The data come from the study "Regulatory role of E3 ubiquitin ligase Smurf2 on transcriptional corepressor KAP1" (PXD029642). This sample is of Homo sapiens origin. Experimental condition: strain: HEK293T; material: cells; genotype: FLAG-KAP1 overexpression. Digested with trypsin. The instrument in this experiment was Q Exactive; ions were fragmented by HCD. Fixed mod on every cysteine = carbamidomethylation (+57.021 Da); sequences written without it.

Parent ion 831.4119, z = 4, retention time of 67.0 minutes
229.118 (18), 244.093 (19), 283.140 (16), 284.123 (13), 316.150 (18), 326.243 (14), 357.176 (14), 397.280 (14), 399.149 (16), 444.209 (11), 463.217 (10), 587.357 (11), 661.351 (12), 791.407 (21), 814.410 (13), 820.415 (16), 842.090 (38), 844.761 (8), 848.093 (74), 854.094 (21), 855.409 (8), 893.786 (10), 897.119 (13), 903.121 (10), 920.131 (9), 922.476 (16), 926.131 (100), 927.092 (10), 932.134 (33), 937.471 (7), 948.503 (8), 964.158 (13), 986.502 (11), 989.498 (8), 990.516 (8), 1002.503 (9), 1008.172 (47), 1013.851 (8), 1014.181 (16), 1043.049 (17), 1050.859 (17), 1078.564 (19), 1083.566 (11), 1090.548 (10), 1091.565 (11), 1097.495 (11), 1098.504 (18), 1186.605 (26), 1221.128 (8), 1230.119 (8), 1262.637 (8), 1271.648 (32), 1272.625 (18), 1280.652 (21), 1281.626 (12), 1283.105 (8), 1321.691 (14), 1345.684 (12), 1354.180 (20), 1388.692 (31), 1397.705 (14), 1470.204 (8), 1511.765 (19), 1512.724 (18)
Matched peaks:
229.118 int. LD
244.093 int. DQ
283.140 y3-H2O
284.123 y3-NH3
316.150 int. SLD
326.243 b3
357.176 int. LDQ
397.280 b4
399.149 y4-NH3
444.209 int. SLDQ
463.217 int. FSLD
791.407 b20+++
820.415 b21+++
854.094 b22+++
903.121 b23+++
922.476 b15++
932.134 b24+++
986.502 b16++
1008.172 b26+++
1043.049 b17++
1050.859 b27+++
1078.564 b18++
1083.566 b9
1186.605 b20++
1221.128 b21-H2O++
1230.119 b21++
1271.648 b22-H2O++
1280.652 b22++
1345.684 b23-NH3++
1354.180 b23++
1388.692 b24-H2O++
1397.705 b24++
1511.765 b26++
Leading candidate: VLLALFCHEPCRPLHQLATDSTFSLDQPG
Match probability: 99%
Formula: C147H228N40O44S2; Calculated mass: 3321.6275 Da; Error: -2.7 ppm; Intensity explained: 53%; Bonds covered: 14 of 28; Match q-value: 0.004; From protein: Transcription intermediary factor 1-beta (TRIM28, Q13263); Organism: Homo sapiens; Observed mass: 3321.618 Da; Termini: one end was not made by the enzyme; Order not fixed by the main ion series: V1-L3, L5-E9, P10-H15, T19-D20, L25-D26, P28-G29